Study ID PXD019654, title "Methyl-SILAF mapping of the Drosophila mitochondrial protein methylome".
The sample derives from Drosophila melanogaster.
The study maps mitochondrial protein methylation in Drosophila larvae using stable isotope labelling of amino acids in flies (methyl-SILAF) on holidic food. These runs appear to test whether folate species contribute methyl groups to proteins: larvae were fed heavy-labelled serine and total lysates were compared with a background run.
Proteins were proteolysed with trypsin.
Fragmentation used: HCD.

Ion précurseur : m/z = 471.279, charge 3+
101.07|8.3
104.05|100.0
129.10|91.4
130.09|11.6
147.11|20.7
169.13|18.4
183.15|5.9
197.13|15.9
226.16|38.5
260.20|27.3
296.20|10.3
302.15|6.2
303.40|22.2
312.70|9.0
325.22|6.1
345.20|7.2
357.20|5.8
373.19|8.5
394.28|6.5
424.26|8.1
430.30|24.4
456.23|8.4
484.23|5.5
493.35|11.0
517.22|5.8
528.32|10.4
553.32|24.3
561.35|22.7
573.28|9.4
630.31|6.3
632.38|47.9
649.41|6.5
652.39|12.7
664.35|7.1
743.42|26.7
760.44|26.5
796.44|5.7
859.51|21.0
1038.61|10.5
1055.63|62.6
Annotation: 147.11 y1 | 260.20 y2 | 430.30 y4 | 561.35 y5 | 632.38 y6 | 760.44 y7 | 859.51 y8 | 1055.63 y10 | 528.32 y10^2+ | 357.20 b3 | 553.32 b5 | 652.39 b6 | 129.10 y1-H2O | 130.09 y1-NH3 | 743.42 y7-NH3 | 1038.61 y10-NH3 | 169.13 int(PV-CO) | 197.13 int(PV) | 226.16 int(PK) | 296.20 int(PVV) | 302.15 int(MGI) | 325.22 int(KPV) | 373.19 int(AMGI) | 424.26 int(PVVQ) | 649.41 int(PKPVVQ) | 101.07 Q immonium | 104.05 M immonium
Matches:
1. MPKPVVQAMGILK [0.99]
Chemical formula: C64H114N16O15S2
Calculated monoisotopic mass: 1410.8091 Da
Explained intensity: 86%
Cleavages seen: 8 of 12
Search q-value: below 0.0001
Source protein: fumarate hydratase (Fum1, Q8SXM1)
Location: 72-84
Species: Drosophila melanogaster
Neutral mass: 1410.815 Da